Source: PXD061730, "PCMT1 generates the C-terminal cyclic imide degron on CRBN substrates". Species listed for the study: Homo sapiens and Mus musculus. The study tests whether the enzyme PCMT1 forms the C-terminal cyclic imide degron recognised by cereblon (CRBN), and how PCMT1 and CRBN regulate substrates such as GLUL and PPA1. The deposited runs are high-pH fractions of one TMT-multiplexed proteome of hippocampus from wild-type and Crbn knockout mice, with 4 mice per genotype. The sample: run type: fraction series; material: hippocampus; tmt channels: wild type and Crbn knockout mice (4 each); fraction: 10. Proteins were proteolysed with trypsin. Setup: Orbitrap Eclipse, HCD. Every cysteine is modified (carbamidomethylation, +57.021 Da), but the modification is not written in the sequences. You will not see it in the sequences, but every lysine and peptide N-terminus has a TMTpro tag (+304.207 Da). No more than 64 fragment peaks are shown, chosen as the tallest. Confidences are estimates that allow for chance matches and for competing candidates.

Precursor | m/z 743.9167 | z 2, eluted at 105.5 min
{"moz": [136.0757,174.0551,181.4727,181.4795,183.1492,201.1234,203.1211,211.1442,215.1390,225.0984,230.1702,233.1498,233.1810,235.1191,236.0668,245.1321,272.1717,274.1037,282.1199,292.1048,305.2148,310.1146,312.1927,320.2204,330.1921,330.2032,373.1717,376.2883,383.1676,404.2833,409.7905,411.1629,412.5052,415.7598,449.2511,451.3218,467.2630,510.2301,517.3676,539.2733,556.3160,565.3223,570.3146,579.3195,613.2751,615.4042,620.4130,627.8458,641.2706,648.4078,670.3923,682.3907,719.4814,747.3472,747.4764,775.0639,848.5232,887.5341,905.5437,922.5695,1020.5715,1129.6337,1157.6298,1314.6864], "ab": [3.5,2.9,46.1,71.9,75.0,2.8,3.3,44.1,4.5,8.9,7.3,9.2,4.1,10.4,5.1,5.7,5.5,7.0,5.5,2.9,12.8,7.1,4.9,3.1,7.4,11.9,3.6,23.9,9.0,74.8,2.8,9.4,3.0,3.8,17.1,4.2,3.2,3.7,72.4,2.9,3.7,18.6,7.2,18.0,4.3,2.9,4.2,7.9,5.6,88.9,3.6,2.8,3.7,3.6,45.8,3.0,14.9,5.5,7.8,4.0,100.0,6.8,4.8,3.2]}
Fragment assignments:
ion	m/z
int(PI-CO)	183.1492
int(VT)	201.1234
int(PI)	211.1442
y2-H2O	215.1390
y2	233.1498
int(HP)	235.1191
int(IM)	245.1321
int(TGD)	274.1037
cleaved tag	305.2148
int(GDH)	310.1146
y3-H2O	312.1927
y3	330.2032
int(VTGD)	373.1717
a1	376.2883
b1	404.2833
int(TGDH)	411.1629
y4-H2O	449.2511
y4	467.2630
b2	517.3676
b8-H2O 2+	570.3146
b8 2+	579.3195
a3	620.4130
b9 2+	627.8458
b3	648.4078
a4	719.4814
b4	747.4764
b5	848.5232
b6-H2O	887.5341
b6	905.5437
b7	1020.5715
a8	1129.6337
b8	1157.6298
Plausible peptides: {"VIMVTGDHPIT": 0.99}
Monoisotopic mass: 1485.8186 Da | Error: +0.2 ppm | Share of listed intensity explained: 73% | Bond coverage: 9 of 10 | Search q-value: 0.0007 | Termini: one end was not made by the enzyme